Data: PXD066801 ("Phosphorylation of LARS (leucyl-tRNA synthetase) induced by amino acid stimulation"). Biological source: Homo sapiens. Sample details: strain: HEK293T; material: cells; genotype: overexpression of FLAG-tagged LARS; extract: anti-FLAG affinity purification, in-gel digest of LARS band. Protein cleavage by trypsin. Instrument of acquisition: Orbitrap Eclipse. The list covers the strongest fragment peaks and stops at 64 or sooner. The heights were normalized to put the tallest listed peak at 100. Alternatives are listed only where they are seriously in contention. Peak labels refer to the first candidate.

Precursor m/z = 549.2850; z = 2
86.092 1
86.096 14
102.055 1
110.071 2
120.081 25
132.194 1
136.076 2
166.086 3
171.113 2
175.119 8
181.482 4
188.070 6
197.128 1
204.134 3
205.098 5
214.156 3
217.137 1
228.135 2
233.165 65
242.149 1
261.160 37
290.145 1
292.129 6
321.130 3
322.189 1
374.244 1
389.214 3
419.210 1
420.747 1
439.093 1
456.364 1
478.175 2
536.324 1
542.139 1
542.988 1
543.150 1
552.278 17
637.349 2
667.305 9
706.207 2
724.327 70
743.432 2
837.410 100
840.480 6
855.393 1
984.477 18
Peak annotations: 175.119: y1 +R, 290.145: y2 +D, 389.214: y3 +V, 552.278: y4 +Y, 667.305: y5 +D, 724.327: y6 +G, 837.410: y7 +L, 419.210: y7++, 984.477: y8 +F, 261.160: b2 +LF, 374.244: b3 +L, 233.165: a2, 171.113: internal LG, 86.096: imm(L/I), 120.081: imm(F), 136.076: imm(Y)
What it could be: {"LFLGDYVDR": "99%"}
Chemical formula: C51H76N12O15
Calculated mass: 1096.5553 Da
Error: +0.1 ppm
Intensity explained: 85%
Bonds covered: 8 of 8
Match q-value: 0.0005
Measured neutral mass: 1096.555 Da
Order taken from the database: none